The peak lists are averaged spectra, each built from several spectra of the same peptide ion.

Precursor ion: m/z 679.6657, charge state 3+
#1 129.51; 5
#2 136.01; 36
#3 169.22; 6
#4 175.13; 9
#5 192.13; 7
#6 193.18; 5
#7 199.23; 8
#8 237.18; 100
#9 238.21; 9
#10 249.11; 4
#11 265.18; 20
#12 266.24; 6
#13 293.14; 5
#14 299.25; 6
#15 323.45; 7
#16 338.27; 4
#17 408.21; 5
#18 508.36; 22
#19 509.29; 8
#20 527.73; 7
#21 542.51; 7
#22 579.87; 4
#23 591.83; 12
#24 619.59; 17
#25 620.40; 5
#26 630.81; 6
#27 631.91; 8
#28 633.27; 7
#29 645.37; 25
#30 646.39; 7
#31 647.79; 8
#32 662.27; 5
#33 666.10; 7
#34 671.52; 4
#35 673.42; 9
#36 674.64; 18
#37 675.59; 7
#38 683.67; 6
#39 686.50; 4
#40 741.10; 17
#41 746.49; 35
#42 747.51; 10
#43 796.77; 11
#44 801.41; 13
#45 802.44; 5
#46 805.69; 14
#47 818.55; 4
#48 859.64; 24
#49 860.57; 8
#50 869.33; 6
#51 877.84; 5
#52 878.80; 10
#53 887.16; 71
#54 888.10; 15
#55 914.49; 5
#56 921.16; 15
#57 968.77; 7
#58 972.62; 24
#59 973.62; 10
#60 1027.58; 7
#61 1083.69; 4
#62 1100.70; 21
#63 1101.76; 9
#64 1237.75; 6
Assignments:
ion	m/z
y1 +R	175.13
y2 +Y	338.27
y4 +GL	508.36
y5 +H	645.37
y5^2	323.45
y6 +T	746.49
y7 +I	859.64
y8 +L	972.62
y9 +Q	1100.70
y10 +H	1237.75
y10^2	619.59
y11^2 +Q	683.67
y12^2 +D	741.10
y13^2 +E	805.69
y14^2 +Y	887.16
y14^3	591.83
y15^2 +Y	968.77
b2 +TY	265.18
y9-NH3	1083.69
y11-H2O^2	674.64
a2	237.18
imm. Y	136.01
y4 13C	509.29
y6 13C	747.51
y7 13C	860.57
y8 13C	973.62
y9 13C	1101.76
Ranked matches:
* TYYEDQHQLITHGLYR (99%)
Modified residues: none | Monoisotopic mass: 2035.9752 Da | Matched intensity: 68% | Bond coverage: 14 of 15 | Residues whose order the peaks leave open: G13-L14

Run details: The sample is from Zea mays. Note that fragmentation was by HCD. The fragment scans are low resolution (about ±0.5 m/z).